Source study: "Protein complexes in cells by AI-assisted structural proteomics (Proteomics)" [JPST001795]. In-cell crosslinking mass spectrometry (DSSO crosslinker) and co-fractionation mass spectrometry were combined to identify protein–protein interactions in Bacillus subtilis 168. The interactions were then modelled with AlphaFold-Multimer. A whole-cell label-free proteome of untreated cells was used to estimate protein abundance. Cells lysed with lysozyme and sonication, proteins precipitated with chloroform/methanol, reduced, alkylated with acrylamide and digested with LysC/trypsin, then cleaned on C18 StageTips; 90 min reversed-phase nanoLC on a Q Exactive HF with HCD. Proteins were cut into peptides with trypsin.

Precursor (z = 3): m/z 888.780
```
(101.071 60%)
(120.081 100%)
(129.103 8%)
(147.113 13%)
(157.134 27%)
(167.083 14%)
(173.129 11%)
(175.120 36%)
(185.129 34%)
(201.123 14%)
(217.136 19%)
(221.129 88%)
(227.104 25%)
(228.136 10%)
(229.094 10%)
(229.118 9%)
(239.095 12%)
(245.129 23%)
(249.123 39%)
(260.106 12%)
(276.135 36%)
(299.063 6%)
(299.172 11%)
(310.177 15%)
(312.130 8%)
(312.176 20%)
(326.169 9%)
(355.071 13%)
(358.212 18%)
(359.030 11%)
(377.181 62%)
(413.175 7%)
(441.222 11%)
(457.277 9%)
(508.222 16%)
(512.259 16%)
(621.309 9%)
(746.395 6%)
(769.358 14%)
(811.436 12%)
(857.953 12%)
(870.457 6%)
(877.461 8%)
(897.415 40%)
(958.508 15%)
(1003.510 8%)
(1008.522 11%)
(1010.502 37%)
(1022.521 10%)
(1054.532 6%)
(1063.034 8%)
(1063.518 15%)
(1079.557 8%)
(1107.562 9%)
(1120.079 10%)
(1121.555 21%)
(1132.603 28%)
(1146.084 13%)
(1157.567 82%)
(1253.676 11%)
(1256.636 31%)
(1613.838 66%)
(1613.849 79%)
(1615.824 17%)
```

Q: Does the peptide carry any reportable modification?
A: No, none to report.

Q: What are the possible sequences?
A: TFQMLNNTTPFLVFLQQEAEHR, very high, 99%

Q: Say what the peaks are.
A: [(101.071, "immonium Q"), (120.081, "immonium F"), (175.120, "y1"), (217.136, "internal-ML-CO"), (221.129, "a2"), (228.136, "internal-LN"), (229.094, "internal-NN"), (245.129, "internal-ML"), (249.123, "b2"), (260.106, "internal-QM"), (276.135, "internal-FQ"), (312.176, "y2"), (358.212, "internal-PFL"), (377.181, "b3"), (441.222, "y3"), (457.277, "internal-PFLV"), (508.222, "b4"), (512.259, "y4"), (621.309, "b5"), (769.358, "y6"), (857.953, "y14^2+"), (897.415, "y7"), (1010.502, "y8"), (1022.521, "y17^2+"), (1157.567, "y9"), (1256.636, "y10"), (1613.838, "y13")]

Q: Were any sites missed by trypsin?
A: There are none.

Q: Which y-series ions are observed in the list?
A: y1, y2, y3, y4, y6, y7, y8, y9, y10, y13, y14 and y17.